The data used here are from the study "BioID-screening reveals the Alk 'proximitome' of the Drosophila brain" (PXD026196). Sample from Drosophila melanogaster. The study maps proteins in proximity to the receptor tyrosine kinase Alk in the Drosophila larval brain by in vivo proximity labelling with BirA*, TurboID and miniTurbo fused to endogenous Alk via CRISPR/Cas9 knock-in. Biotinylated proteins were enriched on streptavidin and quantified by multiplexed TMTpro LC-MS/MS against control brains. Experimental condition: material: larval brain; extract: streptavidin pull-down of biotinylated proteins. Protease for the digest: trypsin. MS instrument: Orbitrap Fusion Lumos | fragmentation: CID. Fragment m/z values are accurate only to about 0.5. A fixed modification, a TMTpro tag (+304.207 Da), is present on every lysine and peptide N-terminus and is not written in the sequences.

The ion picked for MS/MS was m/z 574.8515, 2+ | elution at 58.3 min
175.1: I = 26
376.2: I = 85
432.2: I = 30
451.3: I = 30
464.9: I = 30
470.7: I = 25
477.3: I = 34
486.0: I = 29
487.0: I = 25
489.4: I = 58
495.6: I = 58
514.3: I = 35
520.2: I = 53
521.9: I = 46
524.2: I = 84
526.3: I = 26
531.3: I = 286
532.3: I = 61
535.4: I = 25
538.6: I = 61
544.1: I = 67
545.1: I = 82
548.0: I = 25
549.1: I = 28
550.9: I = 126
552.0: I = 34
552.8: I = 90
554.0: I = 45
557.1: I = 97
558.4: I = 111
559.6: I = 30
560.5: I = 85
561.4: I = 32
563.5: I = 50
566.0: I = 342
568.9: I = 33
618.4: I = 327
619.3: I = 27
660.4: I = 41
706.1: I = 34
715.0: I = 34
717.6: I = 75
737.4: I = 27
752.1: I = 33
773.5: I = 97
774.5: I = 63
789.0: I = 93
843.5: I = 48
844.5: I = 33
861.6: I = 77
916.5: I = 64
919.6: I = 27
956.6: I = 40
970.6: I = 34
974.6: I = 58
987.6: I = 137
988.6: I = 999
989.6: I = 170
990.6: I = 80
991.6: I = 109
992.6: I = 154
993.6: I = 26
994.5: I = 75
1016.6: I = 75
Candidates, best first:
#1 AIEVGSLR [almost certain, 99%]
PTMs: only the fixed ones; Backbone bonds with an ion: 7 of 7; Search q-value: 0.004; Observed mass: 1147.688 Da
Assigned peaks:
175.1: I = 26 y1
376.2: I = 85 b1
432.2: I = 30 y4
451.3: I = 30 unknown
464.9: I = 30 unknown
470.7: I = 25 unknown
477.3: I = 34 unknown
486.0: I = 29 unknown
487.0: I = 25 unknown
489.4: I = 58 b2
495.6: I = 58 unknown
514.3: I = 35 y5-NH3
520.2: I = 53 unknown
521.9: I = 46 unknown
524.2: I = 84 unknown
526.3: I = 26 unknown
531.3: I = 286 y5
532.3: I = 61 y5 isotope
535.4: I = 25 unknown
538.6: I = 61 unknown
544.1: I = 67 unknown
545.1: I = 82 unknown
548.0: I = 25 unknown
549.1: I = 28 unknown
550.9: I = 126 unknown
552.0: I = 34 unknown
552.8: I = 90 unknown
554.0: I = 45 unknown
557.1: I = 97 unknown
558.4: I = 111 unknown
559.6: I = 30 unknown
560.5: I = 85 unknown
561.4: I = 32 unknown
563.5: I = 50 unknown
566.0: I = 342 parent-H2O++
568.9: I = 33 unknown
618.4: I = 327 b3
619.3: I = 27 b3 isotope
660.4: I = 41 y6
706.1: I = 34 unknown
715.0: I = 34 unknown
717.6: I = 75 b4
737.4: I = 27 unknown
752.1: I = 33 unknown
773.5: I = 97 y7
774.5: I = 63 b5
789.0: I = 93 unknown
843.5: I = 48 b6-H2O
844.5: I = 33 b6-H2O isotope
861.6: I = 77 b6
916.5: I = 64 unknown
919.6: I = 27 unknown
956.6: I = 40 b7-H2O
970.6: I = 34 unknown
974.6: I = 58 b7
987.6: I = 137 unknown
988.6: I = 999 unknown
989.6: I = 170 unknown
990.6: I = 80 unknown
991.6: I = 109 unknown
992.6: I = 154 unknown
993.6: I = 26 unknown
994.5: I = 75 unknown
1016.6: I = 75 unknown